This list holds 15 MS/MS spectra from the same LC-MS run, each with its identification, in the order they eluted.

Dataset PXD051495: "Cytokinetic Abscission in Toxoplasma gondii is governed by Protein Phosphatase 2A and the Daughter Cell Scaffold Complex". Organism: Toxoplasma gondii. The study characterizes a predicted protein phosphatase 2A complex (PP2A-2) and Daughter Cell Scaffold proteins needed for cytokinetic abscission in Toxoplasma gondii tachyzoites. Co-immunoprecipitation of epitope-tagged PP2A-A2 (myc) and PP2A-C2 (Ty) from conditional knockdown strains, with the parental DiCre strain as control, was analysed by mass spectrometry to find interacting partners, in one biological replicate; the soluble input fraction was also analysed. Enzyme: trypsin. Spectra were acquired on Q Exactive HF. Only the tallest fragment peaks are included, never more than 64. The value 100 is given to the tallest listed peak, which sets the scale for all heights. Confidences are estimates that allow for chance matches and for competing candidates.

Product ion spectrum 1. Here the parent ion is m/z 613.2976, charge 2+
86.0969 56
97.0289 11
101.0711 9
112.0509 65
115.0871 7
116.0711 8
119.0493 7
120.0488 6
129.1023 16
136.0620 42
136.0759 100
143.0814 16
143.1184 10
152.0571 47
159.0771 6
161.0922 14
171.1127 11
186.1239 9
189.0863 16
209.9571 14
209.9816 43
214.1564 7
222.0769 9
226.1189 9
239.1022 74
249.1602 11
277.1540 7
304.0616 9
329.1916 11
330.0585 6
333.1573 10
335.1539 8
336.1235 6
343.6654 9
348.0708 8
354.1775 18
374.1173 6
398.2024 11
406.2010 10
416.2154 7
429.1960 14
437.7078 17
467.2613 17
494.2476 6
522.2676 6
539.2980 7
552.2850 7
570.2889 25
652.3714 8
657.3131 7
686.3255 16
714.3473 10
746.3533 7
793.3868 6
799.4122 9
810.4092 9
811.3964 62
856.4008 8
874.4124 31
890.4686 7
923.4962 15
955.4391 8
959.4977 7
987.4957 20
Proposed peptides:
#1 STM(ox)GKPQQIYG (99%)
Modified residues: oxidation on M3
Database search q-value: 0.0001
Protein: Ribosomal protein (RPL10A, A0A125YJN7)
Assignments: 86.0969 (imm L/I); 101.0711 (imm Q); 136.0759 (imm Y); 161.0922 (a2+); 189.0863 (b2+); 239.1022 (y2+); 333.1573 (int. M(ox)GK); 336.1235 (b3+); 354.1775 (int. PQQ); 429.1960 (b8-NH3++); 437.7078 (b8++); 467.2613 (int. PQQI); 494.2476 (b9++); 746.3533 (b7+); 810.4092 (b8-CH4SO+); 856.4008 (b8-H2O+); 874.4124 (b8+); 890.4686 (y8+); 923.4962 (b9-CH4SO+); 959.4977 (a9+); 987.4957 (b9+)

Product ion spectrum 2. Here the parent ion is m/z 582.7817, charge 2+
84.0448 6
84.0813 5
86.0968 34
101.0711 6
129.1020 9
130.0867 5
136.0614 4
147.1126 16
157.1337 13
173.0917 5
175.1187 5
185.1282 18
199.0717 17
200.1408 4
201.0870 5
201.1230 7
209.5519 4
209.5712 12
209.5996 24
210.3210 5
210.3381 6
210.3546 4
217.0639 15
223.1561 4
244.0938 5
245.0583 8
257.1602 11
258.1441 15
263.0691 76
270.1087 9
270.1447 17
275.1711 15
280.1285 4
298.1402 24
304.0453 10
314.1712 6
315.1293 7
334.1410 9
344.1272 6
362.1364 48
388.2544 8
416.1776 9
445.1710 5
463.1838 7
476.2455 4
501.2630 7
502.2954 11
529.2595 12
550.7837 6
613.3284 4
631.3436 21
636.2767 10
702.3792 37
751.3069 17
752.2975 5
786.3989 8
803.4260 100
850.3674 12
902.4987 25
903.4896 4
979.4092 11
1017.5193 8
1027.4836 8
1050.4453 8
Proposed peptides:
#1 M(ox)DVTAENIQK (99%)
Modified residues: oxidation on M1
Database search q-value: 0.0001
Protein: Ribosomal protein RPP1 (RPP1, A0A125YWZ2)
Assignments: 84.0448 (imm E-H2O); 84.0813 (imm K-NH3); 86.0968 (imm L/I); 101.0711 (imm Q); 129.1020 (y1-H2O+); 130.0867 (y1-NH3+); 147.1126 (y1+); 173.0917 (int. TA); 199.0717 (b2-CH4SO+); 201.0870 (int. AE); 201.1230 (int. VT); 244.0938 (int. EN); 245.0583 (b2-H2O+); 257.1602 (y2-H2O+); 258.1441 (y2-NH3+); 263.0691 (b2+); 275.1711 (y2+); 298.1402 (b3-CH4SO+); 315.1293 (int. AEN); 334.1410 (a3+); 344.1272 (b3-H2O+); 362.1364 (b3+); 388.2544 (y3+); 416.1776 (int. TAEN); 445.1710 (b4-H2O+); 463.1838 (b4+); 502.2954 (y4+); 550.7837 (p-CH4SO++); 613.3284 (y5-H2O+); 631.3436 (y5+); 702.3792 (y6+); 786.3989 (y7-NH3+); 803.4260 (y7+); 902.4987 (y8+); 1017.5193 (y9+)

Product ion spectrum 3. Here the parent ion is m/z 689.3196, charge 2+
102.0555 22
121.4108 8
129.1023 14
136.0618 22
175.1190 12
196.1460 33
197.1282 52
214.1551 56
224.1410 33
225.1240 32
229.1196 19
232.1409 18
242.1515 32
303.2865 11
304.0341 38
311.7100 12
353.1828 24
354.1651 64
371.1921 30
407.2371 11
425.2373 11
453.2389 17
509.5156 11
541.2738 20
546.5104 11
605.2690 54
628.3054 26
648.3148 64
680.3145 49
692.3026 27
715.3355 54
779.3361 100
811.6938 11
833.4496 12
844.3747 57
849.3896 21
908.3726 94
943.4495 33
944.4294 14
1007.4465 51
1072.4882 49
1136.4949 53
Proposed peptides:
#1 QLEVESSPM(ox)EGR (99%)
Modified residues: oxidation on M9
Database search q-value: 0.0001
Protein: Uncharacterized protein (TGME49_226570, A0A125YGY9)
Assignments: 102.0555 (imm E); 175.1190 (y1+); 214.1551 (a2+); 224.1410 (b2-H2O+); 225.1240 (b2-NH3+); 229.1196 (int. EV); 232.1409 (y2+); 242.1515 (b2+); 353.1828 (b3-H2O+); 354.1651 (b3-NH3+); 371.1921 (b3+); 453.2389 (b4-NH3+); 541.2738 (y5-CH4SO+); 605.2690 (y5+); 628.3054 (y6-CH4SO+); 680.3145 (p-H2O++); 692.3026 (y6+); 715.3355 (y7-CH4SO+); 779.3361 (y7+); 844.3747 (y8-CH4SO+); 908.3726 (y8+); 943.4495 (y9-CH4SO+); 1007.4465 (y9+); 1072.4882 (y10-CH4SO+); 1136.4949 (y10+)

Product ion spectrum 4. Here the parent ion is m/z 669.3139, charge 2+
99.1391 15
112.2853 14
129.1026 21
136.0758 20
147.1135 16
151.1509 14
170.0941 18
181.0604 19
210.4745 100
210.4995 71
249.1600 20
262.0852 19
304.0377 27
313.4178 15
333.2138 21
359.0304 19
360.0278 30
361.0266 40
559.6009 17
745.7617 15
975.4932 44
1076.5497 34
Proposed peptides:
#1 NM(ox)TGEDLDLSVK (90%)
Modified residues: oxidation on M2
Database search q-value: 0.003
Protein: Rab GDP dissociation inhibitor (TGME49_202380, A0A125YTR8)
Assignments: 129.1026 (y1-H2O+); 147.1135 (y1+); 262.0852 (b2+); 333.2138 (y3+); 975.4932 (y9+); 1076.5497 (y10+)

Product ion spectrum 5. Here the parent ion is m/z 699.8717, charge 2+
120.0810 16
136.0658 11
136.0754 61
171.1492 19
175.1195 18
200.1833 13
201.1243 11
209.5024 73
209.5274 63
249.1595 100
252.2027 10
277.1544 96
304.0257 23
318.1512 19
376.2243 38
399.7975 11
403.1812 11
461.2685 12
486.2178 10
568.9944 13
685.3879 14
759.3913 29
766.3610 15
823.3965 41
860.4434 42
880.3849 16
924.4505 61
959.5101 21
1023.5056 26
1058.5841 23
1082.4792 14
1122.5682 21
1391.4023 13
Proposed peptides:
#1 YIVVTGGTM(ox)SGLGK (90%)
Modified residues: oxidation on M9
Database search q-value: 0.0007
Protein: CTP synthase (TGME49_299210, A0A125YT78)
Assignments: 136.0754 (imm Y); 201.1243 (int. VT); 249.1595 (a2+); 277.1544 (b2+); 376.2243 (b3+); 461.2685 (y5+); 823.3965 (y9+); 860.4434 (y10-CH4SO+); 924.4505 (y10+); 959.5101 (y11-CH4SO+); 1023.5056 (y11+); 1058.5841 (y12-CH4SO+); 1122.5682 (y12+)

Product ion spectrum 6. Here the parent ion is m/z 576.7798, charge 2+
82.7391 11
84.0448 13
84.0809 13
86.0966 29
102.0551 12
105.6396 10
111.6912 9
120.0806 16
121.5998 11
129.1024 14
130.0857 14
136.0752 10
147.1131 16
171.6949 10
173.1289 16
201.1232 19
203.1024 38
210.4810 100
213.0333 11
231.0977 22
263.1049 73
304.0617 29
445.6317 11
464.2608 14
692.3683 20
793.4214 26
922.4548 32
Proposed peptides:
#1 TEETDIAAFR (90%)
Modified residues: none
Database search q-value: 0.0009
Protein: Transmembrane protein (TGRH88_034780, A0A7J6K7R4)
Assignments: 84.0448 (imm E-H2O); 86.0966 (imm L/I); 102.0551 (imm E); 120.0806 (imm F); 203.1024 (a2+); 231.0977 (b2+); 464.2608 (y4+); 692.3683 (y6+); 793.4214 (y7+); 922.4548 (y8+)

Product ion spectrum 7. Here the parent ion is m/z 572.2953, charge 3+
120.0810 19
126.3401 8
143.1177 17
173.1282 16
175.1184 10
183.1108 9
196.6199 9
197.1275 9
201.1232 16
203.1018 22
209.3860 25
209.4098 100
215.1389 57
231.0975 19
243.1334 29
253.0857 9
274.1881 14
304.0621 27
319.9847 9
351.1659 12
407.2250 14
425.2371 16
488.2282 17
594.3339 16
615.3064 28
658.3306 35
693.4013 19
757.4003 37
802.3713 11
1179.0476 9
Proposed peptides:
#1 ELVTEGESIVAVHGM(ox)K (90%)
Modified residues: oxidation on M15
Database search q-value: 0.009
Protein: Pyruvate kinase (PYKI, A0A125YPV4)
Assignments: 215.1389 (a2+); 243.1334 (b2+); 351.1659 (y3+); 425.2371 (b4-H2O+); 488.2282 (y4+); 594.3339 (y6-CH4SO+); 658.3306 (y6+); 693.4013 (y7-CH4SO+); 757.4003 (y7+)

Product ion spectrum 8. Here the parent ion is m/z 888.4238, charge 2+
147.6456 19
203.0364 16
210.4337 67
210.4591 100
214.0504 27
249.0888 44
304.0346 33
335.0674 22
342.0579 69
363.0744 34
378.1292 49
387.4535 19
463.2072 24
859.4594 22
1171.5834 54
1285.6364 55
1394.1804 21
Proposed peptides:
#1 TM(ox)EINPTNPIMEELK (90%)
Modified residues: oxidation on M2
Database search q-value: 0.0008
Protein: Heat shock protein HSP90 (HSP90, A0A125YVB7)
Assignments: 249.0888 (b2+); 378.1292 (b3+); 859.4594 (y7+); 1171.5834 (y10+); 1285.6364 (y11+)

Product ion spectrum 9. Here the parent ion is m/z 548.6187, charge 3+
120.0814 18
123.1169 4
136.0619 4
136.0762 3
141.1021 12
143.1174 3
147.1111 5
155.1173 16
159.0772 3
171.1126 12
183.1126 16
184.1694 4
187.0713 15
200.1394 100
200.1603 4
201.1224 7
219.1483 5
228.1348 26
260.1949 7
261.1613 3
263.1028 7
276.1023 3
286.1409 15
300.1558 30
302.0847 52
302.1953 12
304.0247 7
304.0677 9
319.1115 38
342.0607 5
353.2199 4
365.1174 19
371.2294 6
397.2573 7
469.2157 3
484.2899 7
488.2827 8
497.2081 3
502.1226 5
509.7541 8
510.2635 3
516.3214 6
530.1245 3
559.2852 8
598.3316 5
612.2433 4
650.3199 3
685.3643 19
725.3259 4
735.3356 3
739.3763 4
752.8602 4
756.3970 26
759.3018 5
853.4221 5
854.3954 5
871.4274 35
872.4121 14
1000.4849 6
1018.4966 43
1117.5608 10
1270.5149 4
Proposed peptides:
#1 NILGEVFDASNSHLK (99%)
Modified residues: none
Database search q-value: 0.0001
Protein: DnaK family protein (TGME49_219310, A0A125YW69)
Assignments: 120.0814 (imm F); 143.1174 (int. LG-CO); 147.1111 (y1+); 159.0772 (int. AS); 171.1126 (int. LG); 187.0713 (int. GE); 200.1394 (a2+); 228.1348 (b2+); 260.1949 (y2+); 263.1028 (int. FD); 286.1409 (int. GEV); 300.1558 (int. LGE); 397.2573 (y3+); 484.2899 (y4+); 509.7541 (y9++); 510.2635 (b5-NH3+); 559.2852 (y10++); 598.3316 (y5+); 685.3643 (y6+); 739.3763 (y7-NH3+); 756.3970 (y7+); 853.4221 (y8-H2O+); 854.3954 (y8-NH3+); 871.4274 (y8+); 1000.4849 (y9-H2O+); 1018.4966 (y9+); 1117.5608 (y10+)

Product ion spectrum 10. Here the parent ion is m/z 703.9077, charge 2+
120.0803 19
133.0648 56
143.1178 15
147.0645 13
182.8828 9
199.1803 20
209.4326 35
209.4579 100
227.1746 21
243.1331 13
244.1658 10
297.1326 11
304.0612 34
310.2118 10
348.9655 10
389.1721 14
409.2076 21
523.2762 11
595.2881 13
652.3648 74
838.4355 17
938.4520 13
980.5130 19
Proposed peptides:
#1 ILTVAAWPPDVPK (90%)
Modified residues: none
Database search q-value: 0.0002
Protein: Serine/threonine-protein kinase ROP18 (ROP18, Q2PAY2)
Assignments: 199.1803 (a2+); 227.1746 (b2+); 244.1658 (y2+); 310.2118 (b3-H2O+); 409.2076 (int. PPDV); 652.3648 (y6+); 838.4355 (y7+); 980.5130 (y9+)

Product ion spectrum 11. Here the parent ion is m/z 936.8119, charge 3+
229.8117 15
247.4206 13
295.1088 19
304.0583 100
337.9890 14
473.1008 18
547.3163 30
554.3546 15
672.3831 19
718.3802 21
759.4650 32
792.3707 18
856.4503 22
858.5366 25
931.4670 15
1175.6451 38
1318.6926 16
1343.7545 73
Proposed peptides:
#1 FM(ox)VPSDVVM(ox)LEGQPASTEVVIGLTTR (90%)
Modified residues: oxidation on M2 and oxidation on M9
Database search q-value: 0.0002
Protein: Serine/threonine-protein kinase ROP18 (ROP18, Q2PAY2)
Assignments: 295.1088 (b2+); 547.3163 (y5+); 672.3831 (y13++); 759.4650 (y7+); 792.3707 (b7+); 858.5366 (y8+); 1175.6451 (y11+); 1343.7545 (y13+)

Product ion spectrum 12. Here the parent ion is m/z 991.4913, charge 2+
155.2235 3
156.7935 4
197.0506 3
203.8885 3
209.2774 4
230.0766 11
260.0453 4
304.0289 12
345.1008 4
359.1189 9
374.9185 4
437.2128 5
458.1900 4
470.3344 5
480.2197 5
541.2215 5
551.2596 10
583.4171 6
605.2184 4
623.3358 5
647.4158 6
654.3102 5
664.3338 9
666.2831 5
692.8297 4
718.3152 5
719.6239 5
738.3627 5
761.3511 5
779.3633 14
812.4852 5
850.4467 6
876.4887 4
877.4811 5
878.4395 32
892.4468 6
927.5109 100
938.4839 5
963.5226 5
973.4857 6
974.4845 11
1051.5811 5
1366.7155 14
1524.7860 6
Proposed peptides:
#1 NDEVGTPFAITVDFESLK (90%)
Modified residues: none
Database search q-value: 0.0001
Protein: glycine--tRNA ligase (TGME49_256990, S8GBM3)
Assignments: 230.0766 (b2+); 359.1189 (b3+); 458.1900 (b4+); 623.3358 (y5+); 738.3627 (y6+); 938.4839 (y8+); 1051.5811 (y9+); 1366.7155 (y12+); 1524.7860 (y14+)

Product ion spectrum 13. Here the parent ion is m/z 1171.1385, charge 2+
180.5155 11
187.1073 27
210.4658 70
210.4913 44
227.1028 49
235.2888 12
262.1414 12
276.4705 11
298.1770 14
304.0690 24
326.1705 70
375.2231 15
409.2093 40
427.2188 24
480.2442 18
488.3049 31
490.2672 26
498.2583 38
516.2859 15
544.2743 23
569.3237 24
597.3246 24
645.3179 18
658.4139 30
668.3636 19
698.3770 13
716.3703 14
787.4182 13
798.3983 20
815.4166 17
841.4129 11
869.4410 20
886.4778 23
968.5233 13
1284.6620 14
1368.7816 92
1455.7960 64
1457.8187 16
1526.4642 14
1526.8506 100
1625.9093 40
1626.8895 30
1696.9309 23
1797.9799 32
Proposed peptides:
#1 FAPEVTAVASPTGENLVAVILDK (90%)
Modified residues: none
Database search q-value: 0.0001
Protein: Alanine--tRNA ligase (TGME49_219540, S8EMZ1)
Assignments: 227.1028 (int. PE); 262.1414 (y2+); 326.1705 (int. PEV); 375.2231 (y3+); 427.2188 (int. PEVT); 488.3049 (y4+); 498.2583 (int. PEVTA); 544.2743 (b5+); 597.3246 (int. PEVTAV); 645.3179 (b6+); 658.4139 (y6+); 716.3703 (b7+); 815.4166 (b8+); 886.4778 (b9+); 1368.7816 (y13+); 1455.7960 (y14+); 1526.8506 (y15+); 1625.9093 (y16+); 1696.9309 (y17+); 1797.9799 (y18+)

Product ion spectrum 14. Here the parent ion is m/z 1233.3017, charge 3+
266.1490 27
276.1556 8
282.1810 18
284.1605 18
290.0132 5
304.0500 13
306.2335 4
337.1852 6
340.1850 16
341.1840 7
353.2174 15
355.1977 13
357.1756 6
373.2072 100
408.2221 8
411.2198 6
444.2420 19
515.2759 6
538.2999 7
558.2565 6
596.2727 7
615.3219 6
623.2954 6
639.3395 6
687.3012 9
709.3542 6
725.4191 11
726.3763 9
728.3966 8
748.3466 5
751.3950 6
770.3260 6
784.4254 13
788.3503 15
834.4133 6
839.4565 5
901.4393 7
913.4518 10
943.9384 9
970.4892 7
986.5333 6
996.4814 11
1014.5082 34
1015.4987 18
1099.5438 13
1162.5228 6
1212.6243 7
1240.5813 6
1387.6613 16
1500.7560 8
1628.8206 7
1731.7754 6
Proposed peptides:
#1 LLPLEAM(ox)ETPEFLQLQNEISSSLSTGQPIAAPSVA (90%)
Modified residues: oxidation on M7
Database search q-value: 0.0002
Protein: Type III rhoptry protein 5 (ROP5C, F2YGS9)
Assignments: 266.1490 (int. PSV-H2O); 276.1556 (y3+); 282.1810 (int. PIA); 284.1605 (int. PSV); 340.1850 (int. PLE); 353.2174 (int. PIAA); 355.1977 (y4-H2O+); 357.1756 (int. NEI); 373.2072 (y4+); 411.2198 (int. PLEA); 444.2420 (y5+); 515.2759 (y6+); 558.2565 (int. PLEAM(ox)); 687.3012 (int. PLEAM(ox)E); 725.4191 (y8+); 728.3966 (int. PEFLQL); 784.4254 (b7+); 913.4518 (b8+); 996.4814 (b9-H2O+); 1014.5082 (b9+); 1240.5813 (b11+); 1387.6613 (b12+); 1500.7560 (b13+); 1628.8206 (b14+)

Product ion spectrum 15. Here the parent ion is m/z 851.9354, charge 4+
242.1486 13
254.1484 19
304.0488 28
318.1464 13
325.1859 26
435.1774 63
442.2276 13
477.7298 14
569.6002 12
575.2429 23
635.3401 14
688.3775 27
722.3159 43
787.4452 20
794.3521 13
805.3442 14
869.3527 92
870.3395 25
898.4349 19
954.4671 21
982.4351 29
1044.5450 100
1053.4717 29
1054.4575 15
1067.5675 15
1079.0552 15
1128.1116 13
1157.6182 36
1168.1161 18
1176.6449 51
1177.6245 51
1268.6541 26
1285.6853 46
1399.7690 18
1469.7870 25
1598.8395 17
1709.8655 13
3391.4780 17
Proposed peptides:
#1 VAM(ox)QEFM(ox)IAPVGASTIQEAIQIGAEVYQHLK (90%)
Modified residues: oxidation on M3 and oxidation on M7
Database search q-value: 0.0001
Protein: Enolase 2 (ENO2, Q9BPL7)
Assignments: 242.1486 (int. IQ); 254.1484 (b3-CH4SO+); 318.1464 (b3+); 325.1859 (int. APVG); 442.2276 (int. IQEA); 575.2429 (b5+); 688.3775 (y5+); 722.3159 (b6+); 787.4452 (y6+); 869.3527 (b7+); 982.4351 (b8+); 1044.5450 (y9+); 1053.4717 (b9+); 1128.1116 (y21++); 1157.6182 (y10+); 1168.1161 (y22-NH3++); 1176.6449 (y22++); 1268.6541 (y11-NH3+); 1285.6853 (y11+); 1469.7870 (y13+); 1598.8395 (y14+); 1709.8655 (y15-NH3+)